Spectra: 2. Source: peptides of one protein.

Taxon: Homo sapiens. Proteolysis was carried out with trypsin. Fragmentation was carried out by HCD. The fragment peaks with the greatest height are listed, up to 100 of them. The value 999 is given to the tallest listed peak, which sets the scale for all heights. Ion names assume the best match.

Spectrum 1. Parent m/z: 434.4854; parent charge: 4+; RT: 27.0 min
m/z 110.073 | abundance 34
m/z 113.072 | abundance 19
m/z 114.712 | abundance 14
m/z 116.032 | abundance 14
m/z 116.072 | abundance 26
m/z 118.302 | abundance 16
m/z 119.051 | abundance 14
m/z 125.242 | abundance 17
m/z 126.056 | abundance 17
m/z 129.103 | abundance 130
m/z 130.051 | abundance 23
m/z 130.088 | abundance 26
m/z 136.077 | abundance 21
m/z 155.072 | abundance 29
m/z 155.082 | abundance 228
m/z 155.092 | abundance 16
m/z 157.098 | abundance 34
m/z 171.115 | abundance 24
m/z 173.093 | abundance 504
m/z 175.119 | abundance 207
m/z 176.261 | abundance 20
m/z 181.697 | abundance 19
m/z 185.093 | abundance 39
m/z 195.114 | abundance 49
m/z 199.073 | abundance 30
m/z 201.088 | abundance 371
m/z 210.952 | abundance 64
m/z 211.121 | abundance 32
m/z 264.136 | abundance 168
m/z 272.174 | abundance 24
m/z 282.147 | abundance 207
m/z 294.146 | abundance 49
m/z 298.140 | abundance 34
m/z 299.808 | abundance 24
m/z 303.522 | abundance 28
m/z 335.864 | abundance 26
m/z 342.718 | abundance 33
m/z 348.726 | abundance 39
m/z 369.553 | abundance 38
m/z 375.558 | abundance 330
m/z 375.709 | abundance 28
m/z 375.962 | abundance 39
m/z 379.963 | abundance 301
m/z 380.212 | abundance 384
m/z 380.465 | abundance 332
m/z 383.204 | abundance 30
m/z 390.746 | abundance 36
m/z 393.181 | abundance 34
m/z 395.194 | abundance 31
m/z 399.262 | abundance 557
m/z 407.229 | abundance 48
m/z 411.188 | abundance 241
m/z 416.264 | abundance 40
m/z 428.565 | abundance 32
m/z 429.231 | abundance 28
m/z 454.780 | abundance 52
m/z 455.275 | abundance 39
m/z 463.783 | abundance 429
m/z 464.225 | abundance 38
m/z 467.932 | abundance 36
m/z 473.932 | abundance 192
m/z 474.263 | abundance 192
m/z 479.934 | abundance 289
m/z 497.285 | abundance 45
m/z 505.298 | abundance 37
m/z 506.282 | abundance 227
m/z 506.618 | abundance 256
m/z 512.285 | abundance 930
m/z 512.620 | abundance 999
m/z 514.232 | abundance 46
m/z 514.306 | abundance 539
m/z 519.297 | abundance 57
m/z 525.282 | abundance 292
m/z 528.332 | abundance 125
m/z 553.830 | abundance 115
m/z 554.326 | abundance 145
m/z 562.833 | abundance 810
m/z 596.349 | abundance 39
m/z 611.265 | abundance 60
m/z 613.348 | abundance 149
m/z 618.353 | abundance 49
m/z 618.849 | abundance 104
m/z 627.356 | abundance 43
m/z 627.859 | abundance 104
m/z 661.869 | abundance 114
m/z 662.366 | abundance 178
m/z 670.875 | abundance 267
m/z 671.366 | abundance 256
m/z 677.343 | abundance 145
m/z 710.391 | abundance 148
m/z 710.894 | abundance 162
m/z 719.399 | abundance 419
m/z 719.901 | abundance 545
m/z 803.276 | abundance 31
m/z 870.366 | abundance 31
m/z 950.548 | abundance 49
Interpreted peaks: y13(3+) M+1 (512.620), y13(3+) (512.285), y9(2+) (562.833), y6(2+) (399.262), y12(2+) M+1 (719.901), y8(2+) (514.306), a2 (173.093), y7(2+) (463.783), y12(2+) (719.399), b2 (201.088), y9(3+) (375.558), y12(3+) (479.934), y11(2+) (670.875), int EPPS (411.188), int PPS (282.147), y1 (175.119), y11-18(2+) M+1 (662.366), int PPS-18 (264.136), y12-18(2+) M+1 (710.894), y12-18(2+) (710.391), y9-18(2+) M+1 (554.326), y4 (528.332), y9-18(2+) (553.830), y11-18(2+) (661.869), b6 (611.265), y7-18(2+) (454.780), int PP (195.114), y10-18(2+) (618.353), y10(2+) (627.356), int PS (185.093), y8-18(2+) (505.298), y6-17(2+) (390.746), b3 (298.140), int PS-28 (157.098), y5(2+) (342.718), b4 (395.194)
Candidate sequences:
1. AEPPSEPTEIRPQKR: 0.99

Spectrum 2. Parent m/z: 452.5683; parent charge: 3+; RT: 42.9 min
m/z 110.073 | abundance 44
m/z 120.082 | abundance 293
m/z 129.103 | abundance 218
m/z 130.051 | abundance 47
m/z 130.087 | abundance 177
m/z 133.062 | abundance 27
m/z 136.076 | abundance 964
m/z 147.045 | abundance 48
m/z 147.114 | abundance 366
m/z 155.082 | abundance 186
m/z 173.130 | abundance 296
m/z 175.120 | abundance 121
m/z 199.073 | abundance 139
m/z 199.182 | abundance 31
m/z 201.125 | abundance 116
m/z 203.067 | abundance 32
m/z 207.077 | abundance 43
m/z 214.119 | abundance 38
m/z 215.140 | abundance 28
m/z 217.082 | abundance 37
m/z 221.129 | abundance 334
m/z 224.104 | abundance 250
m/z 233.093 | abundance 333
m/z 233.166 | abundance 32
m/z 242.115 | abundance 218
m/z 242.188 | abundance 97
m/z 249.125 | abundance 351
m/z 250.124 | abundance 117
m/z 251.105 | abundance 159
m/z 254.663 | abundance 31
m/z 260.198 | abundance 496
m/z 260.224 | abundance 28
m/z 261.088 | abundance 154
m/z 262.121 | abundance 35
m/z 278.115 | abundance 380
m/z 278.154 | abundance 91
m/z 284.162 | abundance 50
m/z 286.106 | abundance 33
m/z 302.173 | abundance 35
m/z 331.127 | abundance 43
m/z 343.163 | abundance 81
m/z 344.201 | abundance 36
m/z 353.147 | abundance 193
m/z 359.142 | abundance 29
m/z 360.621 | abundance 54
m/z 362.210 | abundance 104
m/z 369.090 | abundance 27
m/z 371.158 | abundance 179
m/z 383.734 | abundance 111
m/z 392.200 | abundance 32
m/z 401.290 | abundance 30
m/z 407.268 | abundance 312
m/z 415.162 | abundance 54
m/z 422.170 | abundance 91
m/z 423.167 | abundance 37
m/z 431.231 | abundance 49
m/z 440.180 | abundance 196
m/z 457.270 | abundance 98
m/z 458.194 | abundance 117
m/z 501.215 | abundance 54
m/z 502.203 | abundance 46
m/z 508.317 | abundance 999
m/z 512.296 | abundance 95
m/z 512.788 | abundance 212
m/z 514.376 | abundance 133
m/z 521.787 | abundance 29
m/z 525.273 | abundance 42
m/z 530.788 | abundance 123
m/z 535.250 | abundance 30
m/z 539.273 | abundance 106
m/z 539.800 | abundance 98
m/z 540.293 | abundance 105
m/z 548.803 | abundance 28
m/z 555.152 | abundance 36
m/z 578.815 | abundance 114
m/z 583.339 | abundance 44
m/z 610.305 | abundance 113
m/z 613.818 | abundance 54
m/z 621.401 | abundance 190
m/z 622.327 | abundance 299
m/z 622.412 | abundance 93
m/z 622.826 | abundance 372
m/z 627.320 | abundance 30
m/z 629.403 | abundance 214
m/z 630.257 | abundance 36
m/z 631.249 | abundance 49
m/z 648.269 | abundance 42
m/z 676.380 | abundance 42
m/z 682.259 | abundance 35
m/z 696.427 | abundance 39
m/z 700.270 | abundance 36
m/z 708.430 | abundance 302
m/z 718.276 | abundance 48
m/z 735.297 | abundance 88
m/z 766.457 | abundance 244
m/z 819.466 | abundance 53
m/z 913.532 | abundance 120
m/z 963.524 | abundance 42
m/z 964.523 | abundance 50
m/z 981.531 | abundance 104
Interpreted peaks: y4 (508.317), imm. Y (136.076), y2 (260.198), b2 (278.115), y1 (147.114), int TF (249.125), int TF-28 (221.129), y3 (407.268), y6 (708.430), int SI-28 (173.130), imm. F (120.082), int PGS-18 (224.104), int PGS (242.115), y1-18 (129.103), y5 (621.401), int PG (155.082), int PGSE (371.158), y1-17 (130.087), b2-17 (261.088), int SE-18 (199.073), y10-18(2+) (530.788), int PGSES (458.194), int SI (201.125), y9 (981.531), int ITF (362.210), y10(2+) (539.800), y2-18 (242.188), b7 (735.297), b5-18 (501.215), b4-17 (415.162), y7-18 (819.466), int SIT-18 (284.162), y9-18 M+1 (964.523), b7-17 (718.276), b6 (648.269), y9-18 (963.524), int SE (217.082), int ITF-18 (344.201), b6-18 (630.257), int SIT (302.173), y4(2+) (254.663), int IT (215.140)
Candidate sequences:
1. YNPGSESITFLK: 0.99

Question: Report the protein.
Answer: Oxysterols receptor LXR-alpha (NR1H3, Q13133).

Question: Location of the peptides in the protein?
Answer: AEPPSEPTEIRPQKR (70-84), YNPGSESITFLK (306-317).

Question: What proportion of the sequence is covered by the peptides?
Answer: Residue count: 27 covered of 447 total (6%).